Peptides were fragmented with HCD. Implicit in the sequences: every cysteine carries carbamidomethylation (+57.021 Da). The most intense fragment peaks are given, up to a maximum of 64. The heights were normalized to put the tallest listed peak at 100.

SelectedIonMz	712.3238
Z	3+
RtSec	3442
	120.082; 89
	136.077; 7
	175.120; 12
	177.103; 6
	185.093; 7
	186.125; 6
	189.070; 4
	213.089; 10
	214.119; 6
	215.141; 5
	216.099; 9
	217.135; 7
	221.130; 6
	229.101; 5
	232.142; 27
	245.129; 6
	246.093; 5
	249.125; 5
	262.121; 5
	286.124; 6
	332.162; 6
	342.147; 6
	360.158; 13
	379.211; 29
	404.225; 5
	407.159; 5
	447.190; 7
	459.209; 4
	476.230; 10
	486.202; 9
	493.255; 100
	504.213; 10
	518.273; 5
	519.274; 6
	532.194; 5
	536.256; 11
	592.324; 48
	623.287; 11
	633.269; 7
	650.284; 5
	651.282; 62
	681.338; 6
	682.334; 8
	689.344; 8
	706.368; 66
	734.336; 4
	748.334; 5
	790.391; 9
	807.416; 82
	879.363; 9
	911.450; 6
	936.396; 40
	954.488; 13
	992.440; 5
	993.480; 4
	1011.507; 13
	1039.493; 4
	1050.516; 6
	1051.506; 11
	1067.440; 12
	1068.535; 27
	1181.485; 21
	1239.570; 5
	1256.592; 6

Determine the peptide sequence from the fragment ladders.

Precursor m/z 712.3238 at 3+ works out to 2133.950 Da neutral mass.

y ladder, starting at 19.018 for water plus a proton, read from the C-terminus:
y1 175.120: +156.102 = R
y2 232.142: +57.022 = G
y3 379.211: +147.069 = F
y4 493.255: +114.044 = N
y5 592.324: +99.069 = V
y6 706.368: +114.044 = N
y7 807.416: +101.048 = T
y8 954.488: +147.072 = F
y9 1011.507: +57.019 = G
y10 1068.535: +57.028 = G
y12 1256.592: +188.057 = perhaps G + M (order unknown)
From the last y ion to the intact peptide (MH+): 878.36 = a gap (residues unknown)

b ions read from the N-terminal end; the starting point is a proton (1.007):
b2 213.089: +212.082 = perhaps D + P (order unknown)
b3 360.158: +147.069 = F
b4 447.190: +87.032 = S
b5 504.213: +57.023 = G
b6 651.282: +147.069 = F
b7 748.334: +97.052 = P
b9 936.396: +188.062 = perhaps G + M, or S + T (order unknown)
b10 1067.440: +131.044 = M
b? 1181.485: +114.045 = maybe N, or G + G

From b 748.334, y 1256.592 and the neutral mass: 131.04 = M
From b 936.396, y 1256.592 and the neutral mass: 57.02 = G

These steps get as far as <212.082>FSGFPMGMGGFTNVNFGR, leaving the gaps open.

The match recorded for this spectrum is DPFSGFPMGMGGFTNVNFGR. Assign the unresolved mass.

212.082 = DP (calculated 212.080)
The peptide's calculated mass is 2133.940 Da.

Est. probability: 0.99
Peak assignments: 120.082 (Imm-F); 175.120 (y1+); 185.093 (a2+); 186.125 (internal NV-CO); 189.070 (internal MG); 213.089 (b2+); 214.119 (internal NV); 216.099 (internal TN); 217.135 (internal PF-CO); 221.130 (internal FT-CO); 229.101 (internal PM); 232.142 (y2+); 245.129 (internal PF); 246.093 (internal GMG); 249.125 (internal FT); 262.121 (internal NF); 286.124 (internal PMG); 332.162 (a3+); 342.147 (b3-H2O+); 360.158 (b3+); 379.211 (y3+); 447.190 (b4+); 476.230 (y4-NH3+); 486.202 (b5-H2O+); 493.255 (y4+); 504.213 (b5+); 536.256 (internal PFSGF); 592.324 (y5+); 623.287 (a6+); 633.269 (b6-H2O+); 651.282 (b6+); 689.344 (y6-NH3+); 706.368 (y6+); 734.336 (y14-NH3++); 748.334 (b7+); 790.391 (y7-NH3+); 807.416 (y7+); 936.396 (b9+); 954.488 (y8+); 1011.507 (y9+); 1050.516 (y10-H2O+); 1051.506 (y10-NH3+); 1067.440 (b10+); 1068.535 (y10+); 1181.485 (b12+); 1239.570 (y12-NH3+); 1256.592 (y12+)